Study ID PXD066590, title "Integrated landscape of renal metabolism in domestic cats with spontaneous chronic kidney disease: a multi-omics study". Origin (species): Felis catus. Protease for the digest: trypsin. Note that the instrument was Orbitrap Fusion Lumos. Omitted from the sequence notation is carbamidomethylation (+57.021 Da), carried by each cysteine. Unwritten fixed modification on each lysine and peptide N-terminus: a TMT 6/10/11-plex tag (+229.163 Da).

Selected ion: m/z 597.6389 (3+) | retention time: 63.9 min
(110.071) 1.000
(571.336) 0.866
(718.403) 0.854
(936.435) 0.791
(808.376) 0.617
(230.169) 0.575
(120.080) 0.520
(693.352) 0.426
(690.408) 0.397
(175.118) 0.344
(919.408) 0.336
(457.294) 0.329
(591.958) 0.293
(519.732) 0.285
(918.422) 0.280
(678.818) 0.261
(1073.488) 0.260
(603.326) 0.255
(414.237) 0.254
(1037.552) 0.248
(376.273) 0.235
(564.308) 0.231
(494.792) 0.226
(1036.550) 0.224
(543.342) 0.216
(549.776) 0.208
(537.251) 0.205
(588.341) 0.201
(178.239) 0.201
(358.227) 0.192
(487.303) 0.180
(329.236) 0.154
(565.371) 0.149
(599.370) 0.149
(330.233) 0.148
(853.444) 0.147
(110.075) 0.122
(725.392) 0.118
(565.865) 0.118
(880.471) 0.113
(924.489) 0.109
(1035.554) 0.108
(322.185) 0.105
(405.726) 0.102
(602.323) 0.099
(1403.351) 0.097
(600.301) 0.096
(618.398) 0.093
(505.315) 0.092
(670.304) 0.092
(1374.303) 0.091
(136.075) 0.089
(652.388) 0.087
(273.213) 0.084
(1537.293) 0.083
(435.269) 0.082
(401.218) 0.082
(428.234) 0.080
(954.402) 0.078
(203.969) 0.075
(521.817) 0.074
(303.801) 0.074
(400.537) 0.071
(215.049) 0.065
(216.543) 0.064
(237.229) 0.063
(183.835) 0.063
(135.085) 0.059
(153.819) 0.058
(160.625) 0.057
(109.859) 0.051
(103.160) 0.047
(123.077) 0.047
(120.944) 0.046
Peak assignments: 175.118 is y1, 322.185 is y2, 435.269 is y3, 564.308 is y4, 693.352 is y5, 808.376 is y6, 936.435 is y7, 1073.488 is y8, 537.251 is y8++, 329.236 is b1, 457.294 is b2, 571.336 is b3, 718.403 is b4, 428.234 is b5++, 549.776 is b7++, 678.818 is b9++, 918.422 is y7-H2O, 919.408 is y7-NH3, 670.304 is b9-NH3++, 543.342 is a3, 690.408 is a4, 591.958 is parent-NH3+++, 110.071 is Imm-H, 120.080 is Imm-F, 230.169 is whole tag
Leading candidate: VQNFHQDEELFR
How sure: 99%
Mods: only the fixed ones
Formula: C77[13C]4H120N21[15N]O24
Theoretical neutral mass: 1789.8950 Da
Error: -0.1 ppm
Taxon: Felis catus
Precursor neutral mass: 1789.895 Da
Stretches of unproven order: none